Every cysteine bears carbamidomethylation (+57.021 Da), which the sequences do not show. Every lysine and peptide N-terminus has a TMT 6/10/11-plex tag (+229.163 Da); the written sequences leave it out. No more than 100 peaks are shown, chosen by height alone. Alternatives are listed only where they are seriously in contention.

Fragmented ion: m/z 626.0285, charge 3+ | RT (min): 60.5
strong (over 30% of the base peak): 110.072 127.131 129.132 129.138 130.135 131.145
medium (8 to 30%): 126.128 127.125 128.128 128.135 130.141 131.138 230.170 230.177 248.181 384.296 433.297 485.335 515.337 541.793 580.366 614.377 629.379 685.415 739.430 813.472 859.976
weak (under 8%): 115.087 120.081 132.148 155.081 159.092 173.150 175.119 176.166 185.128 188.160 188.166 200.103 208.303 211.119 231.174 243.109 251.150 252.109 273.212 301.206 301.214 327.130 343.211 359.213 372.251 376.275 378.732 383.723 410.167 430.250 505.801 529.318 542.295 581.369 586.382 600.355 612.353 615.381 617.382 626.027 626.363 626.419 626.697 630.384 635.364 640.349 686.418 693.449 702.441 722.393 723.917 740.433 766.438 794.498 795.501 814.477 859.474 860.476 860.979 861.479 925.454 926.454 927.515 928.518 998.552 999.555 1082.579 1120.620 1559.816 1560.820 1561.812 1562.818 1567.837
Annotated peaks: 376.275: y1, 433.297: y2, 580.366: y3, 693.449: y4, 794.498: y5, 1120.620: y9, 723.917: y12²⁺, 301.206: b1, 430.250: b2, 529.318: b3, 600.355: b4, 378.732: b5²⁺, 1082.579: b9, 541.793: b9²⁺, 722.393: b12²⁺, 739.430: b5-NH3, 640.349: b11-NH3²⁺, 273.212: a1, 626.027: precursor³⁺, 327.130: internal PGGD, 120.081: F immonium, 230.170: tag ion, 126.128: reporter, 127.125: reporter, 127.131: reporter, 128.128: reporter, 128.135: reporter, 129.132: reporter, 129.138: reporter, 130.135: reporter, 130.141: reporter, 131.138: reporter, 131.145: reporter, 132.148: reporter 13C, 231.174: tag ion 13C, 542.295: b9²⁺ 13C, 581.369: y3 13C, 626.363: precursor³⁺ 13C, 626.697: precursor³⁺ 13C2, 740.433: b5-NH3 13C, 795.501: y5 13C
Likeliest peptide: AQ(+0.98)VARPGGDTIFGK (prob. 0.99)
Modifications: deamidation on Q2; Monoisotopic mass: 1875.0620 Da; Source protein: Adenosine 5'-monophosphoramidase HINT1 (HINT1, P49773); Protein positions: 8-21

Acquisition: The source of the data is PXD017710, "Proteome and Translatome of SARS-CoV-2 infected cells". The sample is from Homo sapiens. Peptides were generated by digestion with trypsin. The instrument in this experiment was Q Exactive HF; ions were fragmented by HCD.